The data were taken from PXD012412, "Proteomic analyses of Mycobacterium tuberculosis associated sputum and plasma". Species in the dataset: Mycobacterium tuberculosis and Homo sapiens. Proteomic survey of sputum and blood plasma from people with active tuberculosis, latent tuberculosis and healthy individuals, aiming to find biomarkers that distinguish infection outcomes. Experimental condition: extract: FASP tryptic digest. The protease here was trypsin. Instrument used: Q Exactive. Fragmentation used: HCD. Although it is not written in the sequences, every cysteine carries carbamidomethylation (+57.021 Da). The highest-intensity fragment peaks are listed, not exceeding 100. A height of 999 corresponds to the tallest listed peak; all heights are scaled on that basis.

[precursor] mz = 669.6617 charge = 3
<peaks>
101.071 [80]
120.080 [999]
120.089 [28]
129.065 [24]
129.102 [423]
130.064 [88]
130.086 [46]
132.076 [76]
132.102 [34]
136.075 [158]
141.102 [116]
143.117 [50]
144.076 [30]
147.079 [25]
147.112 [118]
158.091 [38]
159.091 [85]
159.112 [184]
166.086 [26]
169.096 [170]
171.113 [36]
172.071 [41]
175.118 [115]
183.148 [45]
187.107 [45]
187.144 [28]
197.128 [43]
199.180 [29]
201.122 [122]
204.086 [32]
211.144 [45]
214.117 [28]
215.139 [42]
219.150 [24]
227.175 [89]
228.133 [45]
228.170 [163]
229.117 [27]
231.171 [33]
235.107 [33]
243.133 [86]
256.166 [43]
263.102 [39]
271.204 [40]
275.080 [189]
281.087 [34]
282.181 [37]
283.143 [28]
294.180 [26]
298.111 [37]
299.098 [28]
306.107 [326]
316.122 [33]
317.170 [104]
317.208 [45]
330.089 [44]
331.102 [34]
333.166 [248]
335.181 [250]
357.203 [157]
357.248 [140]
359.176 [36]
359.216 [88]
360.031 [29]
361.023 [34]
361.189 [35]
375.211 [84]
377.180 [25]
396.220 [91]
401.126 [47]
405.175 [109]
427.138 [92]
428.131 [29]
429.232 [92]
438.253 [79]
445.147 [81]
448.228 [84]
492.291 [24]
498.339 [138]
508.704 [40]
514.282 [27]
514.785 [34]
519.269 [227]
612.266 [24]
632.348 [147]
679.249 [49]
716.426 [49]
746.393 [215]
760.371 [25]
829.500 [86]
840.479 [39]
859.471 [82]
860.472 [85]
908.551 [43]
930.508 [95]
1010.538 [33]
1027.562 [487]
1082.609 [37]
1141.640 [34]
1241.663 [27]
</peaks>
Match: [Carbamyl]-DFVNCSTLPALNLASWR - highly likely
Formula: C88H135N25O27S
Bonds covered: 11 of 16
Measured neutral mass: 2005.963 Da
Order not fixed by the main ion series: D1-F2, N4-C5, S6-L8, S15-W16
Fragment annotation: 120.08 [immonium F], 158.09 [y1-NH3], 159.09 [immonium W], 175.12 [y1], 282.18 [internal LPA], 306.11 [b2], 377.18 [a3], 396.22 [internal PALN], 405.18 [b3], 448.23 [y3], 514.28 [y9^2], 514.79 [y9^2 iso1], 519.27 [y4], 632.35 [y5], 679.25 [b5], 746.39 [y6], 859.47 [y7], 860.47 [y7 iso1], 930.51 [y8], 1010.54 [y9-NH3], 1027.56 [y9]